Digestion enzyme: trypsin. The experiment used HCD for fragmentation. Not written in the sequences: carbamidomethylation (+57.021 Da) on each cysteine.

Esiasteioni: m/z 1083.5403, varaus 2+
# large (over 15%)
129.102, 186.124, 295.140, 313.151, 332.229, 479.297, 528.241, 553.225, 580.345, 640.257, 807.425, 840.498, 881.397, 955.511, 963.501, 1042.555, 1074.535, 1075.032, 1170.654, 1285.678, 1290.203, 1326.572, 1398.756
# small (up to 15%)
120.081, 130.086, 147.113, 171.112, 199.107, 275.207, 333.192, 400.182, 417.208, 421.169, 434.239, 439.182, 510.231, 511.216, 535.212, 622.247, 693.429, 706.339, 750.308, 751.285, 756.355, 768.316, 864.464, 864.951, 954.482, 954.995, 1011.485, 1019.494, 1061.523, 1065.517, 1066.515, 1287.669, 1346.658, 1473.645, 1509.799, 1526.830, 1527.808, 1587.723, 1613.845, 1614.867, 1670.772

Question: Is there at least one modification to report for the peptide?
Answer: Yes, as follows: cyclisation to pyroglutamate on the N-terminus.

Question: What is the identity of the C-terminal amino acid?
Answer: Lysine, K.

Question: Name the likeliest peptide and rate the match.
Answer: {"[-17.0265]-QEPTNSQIDKSDFITFGKK": "99%"}

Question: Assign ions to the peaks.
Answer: 120.081 is imm. F | 129.102 is y1-H2O | 130.086 is y1-NH3 | 147.113 is y1 | 171.112 is internal PT-CO | 186.124 is internal GK | 199.107 is internal PT | 275.207 is y2 | 295.140 is internal PTN-H2O | 313.151 is internal PTN | 332.229 is y3 | 333.192 is internal FGK | 400.182 is internal PTNS | 421.169 is b4-H2O | 434.239 is internal TFGK | 439.182 is b4 | 479.297 is y4 | 528.241 is internal PTNSQ | 535.212 is b5-H2O | 553.225 is b5 | 580.345 is y5 | 622.247 is b6-H2O | 640.257 is b6 | 693.429 is y6 | 750.308 is b7-H2O | 751.285 is b7-NH3 | 768.316 is b7 | 807.425 is y14²⁺ | 840.498 is y7 | 881.397 is b8 | 954.995 is y17-NH3²⁺ | 963.501 is y17²⁺ | 1042.555 is y9 | 1074.535 is precursor-H2O²⁺ | 1075.032 is precursor-NH3²⁺ | 1170.654 is y10 | 1285.678 is y11 | 1326.572 is b12 | 1398.756 is y12 | 1473.645 is b13 | 1509.799 is y13-NH3 | 1526.830 is y13 | 1613.845 is y14

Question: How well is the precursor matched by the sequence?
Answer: Since the calculated m/z is 1083.5393, the error works out to +0.9 ppm.

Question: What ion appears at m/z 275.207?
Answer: Assignment for m/z 275.207: y2, i.e. the last 2 residues (KK), charge 1+.

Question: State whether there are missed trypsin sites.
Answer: 2 skipped, after K10 and K18.

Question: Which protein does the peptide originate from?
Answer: Protocadherin alpha-C1 (PCDHAC1, Q9H158), residues 914 to 932; number of other genes with the same peptide: 14.